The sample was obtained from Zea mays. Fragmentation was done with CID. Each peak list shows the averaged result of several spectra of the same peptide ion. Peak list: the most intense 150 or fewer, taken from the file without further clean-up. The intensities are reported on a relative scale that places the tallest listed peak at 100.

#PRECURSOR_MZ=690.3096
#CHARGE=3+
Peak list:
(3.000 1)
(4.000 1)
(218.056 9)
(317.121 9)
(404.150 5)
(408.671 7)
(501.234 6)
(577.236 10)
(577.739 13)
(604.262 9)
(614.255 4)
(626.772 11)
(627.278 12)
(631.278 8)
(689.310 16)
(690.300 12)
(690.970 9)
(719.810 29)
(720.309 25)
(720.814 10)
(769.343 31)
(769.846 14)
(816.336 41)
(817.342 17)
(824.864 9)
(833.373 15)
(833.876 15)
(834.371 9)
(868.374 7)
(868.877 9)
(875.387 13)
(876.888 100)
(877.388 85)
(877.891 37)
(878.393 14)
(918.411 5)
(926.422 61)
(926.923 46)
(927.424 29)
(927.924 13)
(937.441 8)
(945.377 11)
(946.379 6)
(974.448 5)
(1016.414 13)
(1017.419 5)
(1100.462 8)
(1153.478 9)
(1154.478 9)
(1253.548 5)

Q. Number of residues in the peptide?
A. Peptide length = 19 residues.

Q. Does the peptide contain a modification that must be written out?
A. Yes, it bears carbamidomethylation on C2.

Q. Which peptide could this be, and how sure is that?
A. GC(+57.02)VSQVWVHAEPDEGDAGR
Certainty: 0.99
Other possibilities: n/a

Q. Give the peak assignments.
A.
- 604.262: y6
- 816.336: y8
- 408.671: y8²⁺
- 945.377: y9
- 1016.414: y10
- 1153.478: y11
- 577.236: y11²⁺
- 626.772: y12²⁺
- 719.810: y13²⁺
- 769.343: y14²⁺
- 833.373: y15²⁺
- 876.888: y16²⁺
- 926.422: y17²⁺
- 218.056: b2
- 317.121: b3
- 404.150: b4
- 631.278: b6
- 1253.548: b11
- 627.278: b11²⁺
- 824.864: y15-NH3²⁺
- 868.374: y16-NH3²⁺
- 614.255: b6-NH3
- 690.300: parent³⁺
- 501.234: internal SQVW
- 577.739: y11²⁺+i
- 720.309: y13²⁺+i
- 720.814: y13²⁺+2i
- 769.846: y14²⁺+i
- 817.342: y8+i
- 833.876: y15²⁺+i
- 834.371: y15²⁺+2i
- 868.877: y16-NH3²⁺+i
- 877.388: y16²⁺+i
- 877.891: y16²⁺+2i
- 878.393: y16²⁺+3i
- 926.923: y17²⁺+i
- 927.424: y17²⁺+2i
- 927.924: y17²⁺+3i
- 946.379: y9+i
- 1017.419: y10+i
- 1154.478: y11+i